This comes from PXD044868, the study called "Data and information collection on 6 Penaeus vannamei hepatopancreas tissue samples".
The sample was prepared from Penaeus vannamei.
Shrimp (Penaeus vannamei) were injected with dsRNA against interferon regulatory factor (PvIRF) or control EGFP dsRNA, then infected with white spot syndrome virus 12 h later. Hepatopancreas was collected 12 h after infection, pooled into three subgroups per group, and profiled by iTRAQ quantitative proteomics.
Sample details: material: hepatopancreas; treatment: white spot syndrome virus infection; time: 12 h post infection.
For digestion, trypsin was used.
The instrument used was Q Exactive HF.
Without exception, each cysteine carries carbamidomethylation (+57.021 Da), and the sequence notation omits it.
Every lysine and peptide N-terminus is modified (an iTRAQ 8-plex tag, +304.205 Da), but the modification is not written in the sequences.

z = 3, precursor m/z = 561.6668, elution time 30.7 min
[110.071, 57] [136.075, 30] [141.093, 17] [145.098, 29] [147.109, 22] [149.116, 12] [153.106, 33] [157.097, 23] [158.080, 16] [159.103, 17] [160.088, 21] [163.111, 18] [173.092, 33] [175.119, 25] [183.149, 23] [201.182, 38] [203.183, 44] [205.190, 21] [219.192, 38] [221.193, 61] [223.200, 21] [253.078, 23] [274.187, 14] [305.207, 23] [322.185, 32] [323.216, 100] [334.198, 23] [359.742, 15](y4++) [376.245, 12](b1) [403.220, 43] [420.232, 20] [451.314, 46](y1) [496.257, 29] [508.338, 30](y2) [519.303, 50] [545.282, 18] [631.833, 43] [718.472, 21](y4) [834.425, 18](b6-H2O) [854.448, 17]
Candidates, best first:
- ASNTSSLPIGK	low, 60%